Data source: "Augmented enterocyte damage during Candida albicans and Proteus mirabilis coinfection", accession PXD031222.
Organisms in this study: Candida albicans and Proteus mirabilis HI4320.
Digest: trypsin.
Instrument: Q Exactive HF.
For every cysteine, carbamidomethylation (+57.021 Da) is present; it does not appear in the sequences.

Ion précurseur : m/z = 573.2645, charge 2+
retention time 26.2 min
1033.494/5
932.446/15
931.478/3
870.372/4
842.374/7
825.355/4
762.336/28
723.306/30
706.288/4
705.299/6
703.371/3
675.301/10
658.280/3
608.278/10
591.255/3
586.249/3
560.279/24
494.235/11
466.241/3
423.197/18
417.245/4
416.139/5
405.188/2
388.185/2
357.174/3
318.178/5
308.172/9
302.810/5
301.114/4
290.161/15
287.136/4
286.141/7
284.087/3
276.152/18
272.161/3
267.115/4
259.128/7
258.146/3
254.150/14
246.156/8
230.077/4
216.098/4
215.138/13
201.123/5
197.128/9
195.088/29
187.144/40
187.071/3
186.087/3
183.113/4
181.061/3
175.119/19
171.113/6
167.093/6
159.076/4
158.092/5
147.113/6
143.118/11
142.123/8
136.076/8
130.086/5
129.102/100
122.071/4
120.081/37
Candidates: {"HGLDANDFKE": "99%"}
Formula: C49H72N14O18
Calculated monoisotopic mass: 1144.5149 Da
Precursor error: -0.4 ppm
Intensity explained: 36%
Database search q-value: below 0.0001
Protein: Two-component system response regulator (Sigma-54 interacting regulator) (PMI1872, B4EZW0)
Organism: Proteus mirabilis
Neutral mass: 1144.514 Da
Stretches of unproven order: H1-G2, K9-E10
Marked peaks: y2+ = 276.152; b2+ = 195.088; b3+ = 308.172; b4+ = 423.197; b5+ = 494.235; b6+ = 608.278; b7+ = 723.306; b8+ = 870.372; y2-H2O+ = 258.146; y2-NH3+ = 259.128; b3-H2O+ = 290.161; b4-H2O+ = 405.188; b6-NH3+ = 591.255; b7-H2O+ = 705.299; a2+ = 167.093; a5+ = 466.241; a8+ = 842.374; int. GLD = 286.141; int. DAN = 301.114; int. GLDA = 357.174; int. DAND = 416.139; Imm-F = 120.081
Apparently also in the isolation window: TIEVSQAVGNK (2+, m/z 573.31): y1+ = 147.113; b2+ = 215.138; y3+ = 318.178; y4+ = 417.245; y7+ = 703.371; y9+ = 931.478